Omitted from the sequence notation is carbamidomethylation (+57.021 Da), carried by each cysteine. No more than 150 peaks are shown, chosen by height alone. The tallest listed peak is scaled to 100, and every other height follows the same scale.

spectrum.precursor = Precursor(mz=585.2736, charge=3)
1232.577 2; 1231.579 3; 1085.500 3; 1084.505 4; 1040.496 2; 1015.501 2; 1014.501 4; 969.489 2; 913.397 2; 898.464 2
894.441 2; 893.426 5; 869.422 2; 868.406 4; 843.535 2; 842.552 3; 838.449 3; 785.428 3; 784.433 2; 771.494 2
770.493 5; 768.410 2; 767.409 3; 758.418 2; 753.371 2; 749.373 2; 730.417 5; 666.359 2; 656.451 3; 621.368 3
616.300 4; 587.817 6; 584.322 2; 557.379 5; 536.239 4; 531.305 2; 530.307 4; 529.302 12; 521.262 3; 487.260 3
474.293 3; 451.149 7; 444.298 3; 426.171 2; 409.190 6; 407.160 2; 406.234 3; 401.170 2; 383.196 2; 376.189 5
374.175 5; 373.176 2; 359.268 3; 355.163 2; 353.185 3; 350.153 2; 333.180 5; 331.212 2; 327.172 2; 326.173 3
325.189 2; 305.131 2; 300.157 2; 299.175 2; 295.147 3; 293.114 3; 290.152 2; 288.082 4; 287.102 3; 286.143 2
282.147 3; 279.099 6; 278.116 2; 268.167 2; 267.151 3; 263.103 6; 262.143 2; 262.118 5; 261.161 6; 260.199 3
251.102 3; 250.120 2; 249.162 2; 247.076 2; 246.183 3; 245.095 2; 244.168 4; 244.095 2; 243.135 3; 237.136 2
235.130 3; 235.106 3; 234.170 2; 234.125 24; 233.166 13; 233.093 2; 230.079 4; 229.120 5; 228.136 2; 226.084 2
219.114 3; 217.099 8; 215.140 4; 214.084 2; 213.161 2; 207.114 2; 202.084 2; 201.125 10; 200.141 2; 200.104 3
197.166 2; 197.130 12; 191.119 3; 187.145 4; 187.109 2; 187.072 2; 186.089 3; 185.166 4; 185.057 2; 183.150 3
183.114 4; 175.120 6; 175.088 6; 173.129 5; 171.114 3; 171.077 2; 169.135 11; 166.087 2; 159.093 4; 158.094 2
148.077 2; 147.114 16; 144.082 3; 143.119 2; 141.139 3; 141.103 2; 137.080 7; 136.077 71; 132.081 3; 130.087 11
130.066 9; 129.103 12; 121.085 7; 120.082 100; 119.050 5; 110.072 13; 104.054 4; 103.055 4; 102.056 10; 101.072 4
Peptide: YDGDIYENYFDLVK, probability 0.99
Elemental formula: C82H112N16O27; Precursor error: +6.1 ppm; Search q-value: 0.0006; Observed mass: 1752.799 Da; Stretches of unproven order: Y1-D2, G3-D4, I5-E7
Annotated peaks:
y1+: 147.114
y2+: 246.183
y3+: 359.268
y4+: 474.293
y5+: 621.368
y6+: 784.433
y7+: 898.464
b2+: 279.099
b4+: 451.149
y1-H2O+: 129.103
y1-NH3+: 130.087
y6-NH3+: 767.409
a2+: 251.102
int. GDI: 286.143
int. DGD: 288.082
int. FDL: 376.189
int. DGDI: 401.170
int. YEN: 407.160
int. YFD: 426.171
immonium E: 102.056
immonium F: 120.082
immonium Y: 136.077
immonium F isotope: 121.085
immonium Y isotope: 137.080
y6-NH3+ isotope: 768.410

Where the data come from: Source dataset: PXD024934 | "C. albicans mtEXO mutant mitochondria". Sample source (organism): Candida albicans. Recorded for this sample: material: isolated mitochondria; extract: FASP trypsin digest. The proteins underwent trypsin digestion. Fragmentation by HCD; spectra measured on LTQ Orbitrap Elite.